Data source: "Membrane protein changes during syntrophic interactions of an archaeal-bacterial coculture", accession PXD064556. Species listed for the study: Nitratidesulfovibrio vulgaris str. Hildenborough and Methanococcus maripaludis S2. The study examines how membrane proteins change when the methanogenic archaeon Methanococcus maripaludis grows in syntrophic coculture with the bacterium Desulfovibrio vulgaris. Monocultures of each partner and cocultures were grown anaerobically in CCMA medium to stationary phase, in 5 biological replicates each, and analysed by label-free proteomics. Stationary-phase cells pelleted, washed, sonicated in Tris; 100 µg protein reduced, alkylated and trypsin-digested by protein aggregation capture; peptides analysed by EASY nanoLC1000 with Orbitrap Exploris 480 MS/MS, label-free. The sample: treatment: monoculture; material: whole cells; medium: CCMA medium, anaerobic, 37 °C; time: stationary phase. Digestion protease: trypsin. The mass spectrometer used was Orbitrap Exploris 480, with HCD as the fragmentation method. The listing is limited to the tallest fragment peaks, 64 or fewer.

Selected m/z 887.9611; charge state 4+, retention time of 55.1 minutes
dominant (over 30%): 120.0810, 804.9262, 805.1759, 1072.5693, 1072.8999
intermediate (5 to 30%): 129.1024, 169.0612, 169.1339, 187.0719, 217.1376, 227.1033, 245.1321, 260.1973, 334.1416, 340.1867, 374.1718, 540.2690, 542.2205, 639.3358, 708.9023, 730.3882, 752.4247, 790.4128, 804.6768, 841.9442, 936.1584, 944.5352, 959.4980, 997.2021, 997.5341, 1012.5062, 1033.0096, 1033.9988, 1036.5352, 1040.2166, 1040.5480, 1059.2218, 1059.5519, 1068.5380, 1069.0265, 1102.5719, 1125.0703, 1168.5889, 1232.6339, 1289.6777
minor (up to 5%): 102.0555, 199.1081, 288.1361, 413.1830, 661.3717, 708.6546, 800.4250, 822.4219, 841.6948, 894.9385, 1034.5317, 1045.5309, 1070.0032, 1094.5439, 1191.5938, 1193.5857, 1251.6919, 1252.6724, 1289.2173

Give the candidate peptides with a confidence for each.
EGFPEIAEVLKSIAFEEAEHASKFVEMNGVIK
Est. probability: 0.99

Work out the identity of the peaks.
102.0555 a1
120.0810 Imm-F
129.1024 y1-H2O
169.0612 b2-H2O
187.0719 b2
260.1973 y2
334.1416 b3
340.1867 internal PEI
374.1718 internal FPE
413.1830 b4-H2O
540.2690 internal PEIAE
542.2205 b5-H2O
639.3358 internal PEIAEV
661.3717 y6
730.3882 y13++
790.4128 y7
804.6768 y29++++
804.9262 y29++++ isotope
805.1759 y29++++ 2nd isotope
894.9385 y16++
959.4980 y26+++
997.2021 y27+++
997.5341 y27+++ isotope
1033.0096 y18++
1036.5352 y9
1040.2166 y28+++
1040.5480 y28+++ isotope
1045.5309 b19++
1068.5380 y19++
1072.5693 y29+++
1072.8999 y29+++ isotope
1125.0703 y20++
1168.5889 y21++
1232.6339 y22++
1251.6919 y11